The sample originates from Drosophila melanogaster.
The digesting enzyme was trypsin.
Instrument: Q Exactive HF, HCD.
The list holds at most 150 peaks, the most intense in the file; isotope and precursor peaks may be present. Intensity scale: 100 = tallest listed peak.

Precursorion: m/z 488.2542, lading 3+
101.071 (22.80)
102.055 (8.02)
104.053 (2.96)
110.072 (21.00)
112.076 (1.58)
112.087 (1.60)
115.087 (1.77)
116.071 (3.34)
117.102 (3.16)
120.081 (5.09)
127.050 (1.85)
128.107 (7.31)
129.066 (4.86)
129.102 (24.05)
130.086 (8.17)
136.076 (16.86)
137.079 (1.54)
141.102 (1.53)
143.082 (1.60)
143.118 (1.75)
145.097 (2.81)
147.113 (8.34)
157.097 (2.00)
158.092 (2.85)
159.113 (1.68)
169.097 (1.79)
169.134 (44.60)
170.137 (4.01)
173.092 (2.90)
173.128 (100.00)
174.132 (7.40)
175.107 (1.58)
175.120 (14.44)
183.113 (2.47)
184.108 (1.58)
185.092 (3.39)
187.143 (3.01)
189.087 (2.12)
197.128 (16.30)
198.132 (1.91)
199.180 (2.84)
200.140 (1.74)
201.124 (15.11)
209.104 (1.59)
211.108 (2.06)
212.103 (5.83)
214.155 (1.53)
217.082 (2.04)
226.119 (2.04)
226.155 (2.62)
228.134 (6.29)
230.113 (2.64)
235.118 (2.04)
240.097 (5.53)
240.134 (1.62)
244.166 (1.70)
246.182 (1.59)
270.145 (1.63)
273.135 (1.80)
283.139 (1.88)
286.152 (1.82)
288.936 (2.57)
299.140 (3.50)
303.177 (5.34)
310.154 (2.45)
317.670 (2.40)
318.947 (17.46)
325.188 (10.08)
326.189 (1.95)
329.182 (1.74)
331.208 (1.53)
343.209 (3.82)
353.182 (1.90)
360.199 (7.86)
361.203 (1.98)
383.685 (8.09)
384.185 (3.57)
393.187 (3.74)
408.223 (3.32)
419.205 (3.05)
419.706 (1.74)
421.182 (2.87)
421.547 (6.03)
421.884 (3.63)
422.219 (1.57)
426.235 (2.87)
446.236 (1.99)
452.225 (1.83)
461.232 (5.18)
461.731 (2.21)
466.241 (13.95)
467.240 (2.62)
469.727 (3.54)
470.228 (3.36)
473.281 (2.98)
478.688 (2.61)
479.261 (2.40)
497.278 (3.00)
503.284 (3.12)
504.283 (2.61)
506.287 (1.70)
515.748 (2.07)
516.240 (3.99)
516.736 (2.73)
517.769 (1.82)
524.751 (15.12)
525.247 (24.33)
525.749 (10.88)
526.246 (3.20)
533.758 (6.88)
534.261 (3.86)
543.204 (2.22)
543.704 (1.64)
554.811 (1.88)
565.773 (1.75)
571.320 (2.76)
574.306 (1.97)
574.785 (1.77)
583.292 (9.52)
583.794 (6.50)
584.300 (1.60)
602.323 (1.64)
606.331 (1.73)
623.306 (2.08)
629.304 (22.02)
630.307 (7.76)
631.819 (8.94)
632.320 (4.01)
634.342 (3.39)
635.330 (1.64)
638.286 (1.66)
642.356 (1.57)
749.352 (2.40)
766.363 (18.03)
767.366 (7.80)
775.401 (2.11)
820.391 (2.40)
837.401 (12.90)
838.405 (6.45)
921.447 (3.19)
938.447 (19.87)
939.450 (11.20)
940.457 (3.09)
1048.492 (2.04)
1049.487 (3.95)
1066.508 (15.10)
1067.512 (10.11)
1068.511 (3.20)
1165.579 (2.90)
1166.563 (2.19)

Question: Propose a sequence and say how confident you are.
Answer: TVPVQTAHYYQR (confidence 99%)

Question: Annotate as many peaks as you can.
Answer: 101.071: immonium Q, 110.072: immonium H, 112.087: immonium R-NH3, 136.076: immonium Y, 137.079: immonium Y 13C, 145.097: int TA-CO, 158.092: y1-NH3, 169.134: int VP-CO, 170.137: int VP-CO 13C, 173.092: int TA, 173.128: a2, 174.132: a2 13C, 175.120: y1, 183.113: b2-H2O, 197.128: int VP, 198.132: int VP 13C, 200.140: int VQ-CO, 201.124: b2, 209.104: int AH, 212.103: int QT-H2O, 228.134: int VQ, 230.113: int QT, 286.152: y2-NH3, 303.177: y2, 310.154: int TAH, 325.188: int PVQ, 326.189: int PVQ 13C, 329.182: int VQT, 383.685: y5++, 384.185: y5++ 13C, 419.205: y6++, 419.706: y6++ 13C, 421.547: y10+++, 421.884: y10+++ 13C, 422.219: y10+++ 13C2, 426.235: int PVQT, 466.241: y3, 467.240: y3 13C, 469.727: y7++, 470.228: y7++ 13C, 524.751: y8-H2O++, 525.247: y8-NH3++, 525.749: y8-NH3++ 13C, 526.246: y8-NH3++ 13C2, 533.758: y8++, 534.261: y8++ 13C, 583.292: y9++, 583.794: y9++ 13C, 584.300: y9++ 13C2, 623.306: y10-NH3++, 629.304: y4, 630.307: y4 13C, 631.819: y10++, 632.320: y10++ 13C, 766.363: y5, 767.366: y5 13C, 837.401: y6, 838.405: y6 13C, 938.447: y7, 939.450: y7 13C, 940.457: y7 13C2, 1048.492: y8-H2O, 1049.487: y8-NH3, 1066.508: y8, 1067.512: y8 13C, 1068.511: y8 13C2, 1165.579: y9